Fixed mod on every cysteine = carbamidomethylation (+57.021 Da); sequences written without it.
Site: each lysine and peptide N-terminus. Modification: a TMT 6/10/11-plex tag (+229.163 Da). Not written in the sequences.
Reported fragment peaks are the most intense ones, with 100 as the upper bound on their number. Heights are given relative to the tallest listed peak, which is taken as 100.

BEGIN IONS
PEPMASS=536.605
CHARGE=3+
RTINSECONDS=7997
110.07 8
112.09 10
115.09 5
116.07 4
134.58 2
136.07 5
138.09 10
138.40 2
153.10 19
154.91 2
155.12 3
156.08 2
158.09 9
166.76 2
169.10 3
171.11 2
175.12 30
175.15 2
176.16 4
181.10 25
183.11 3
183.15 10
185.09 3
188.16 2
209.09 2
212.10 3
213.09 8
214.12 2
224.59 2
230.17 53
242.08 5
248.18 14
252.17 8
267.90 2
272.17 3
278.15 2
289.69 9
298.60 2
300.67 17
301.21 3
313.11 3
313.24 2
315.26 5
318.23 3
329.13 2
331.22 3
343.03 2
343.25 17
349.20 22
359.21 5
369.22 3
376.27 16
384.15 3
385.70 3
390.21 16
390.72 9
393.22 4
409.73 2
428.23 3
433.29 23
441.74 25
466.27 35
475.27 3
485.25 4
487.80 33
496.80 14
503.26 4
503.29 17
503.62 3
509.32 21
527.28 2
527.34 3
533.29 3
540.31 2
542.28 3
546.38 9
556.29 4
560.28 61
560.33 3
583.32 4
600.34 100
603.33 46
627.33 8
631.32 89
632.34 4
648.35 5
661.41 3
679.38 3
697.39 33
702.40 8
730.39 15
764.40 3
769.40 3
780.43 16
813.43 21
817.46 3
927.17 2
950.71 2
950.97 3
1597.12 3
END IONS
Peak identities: 112.09 [Imm-R-NH3] | 158.09 [y1-NH3] | 171.11 [internal AV] | 175.12 [y1] | 230.17 [intact tag] | 300.67 [y6^2] | 331.22 [a1] | 349.20 [y7^2] | 359.21 [b1] | 390.21 [y4] | 390.72 [y8-H3PO4^2] | 475.27 [a3] | 485.25 [b3-H2O] | 503.26 [b3] | 503.29 [y5] | 542.28 [b4-H2O] | 560.28 [b4] | 583.32 [y6-NH3] | 600.34 [y6] | 603.33 [a5] | 631.32 [b5] | 679.38 [y7-H2O] | 697.39 [y7] | 702.40 [a6] | 730.39 [b6] | 780.43 [y8-H3PO4] | 813.43 [b7-H3PO4]
Suggested sequence: EGSGAVT(ph)PPLGSAR
Confidence in the match: 0.99
Lower-ranked matches: none
Modified residues: phosphorylation on T7; Calculated monoisotopic mass: 1606.7919 Da; Backbone bonds with an ion: 10 of 13; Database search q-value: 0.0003; Source protein: AAA+ ATPase domain-containing protein (CHLRE_06g297850v5, A0A2K3DQQ4); Taxon: Chlamydomonas reinhardtii; Precursor neutral mass: 1606.793 Da

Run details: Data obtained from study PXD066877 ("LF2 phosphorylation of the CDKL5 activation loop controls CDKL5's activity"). The sample was sourced from Chlamydomonas reinhardtii. Sample details: method: TMT 6-plex, Q Exactive Plus. The peptides come from proteins digested with trypsin. Peptide fragmentation: HCD.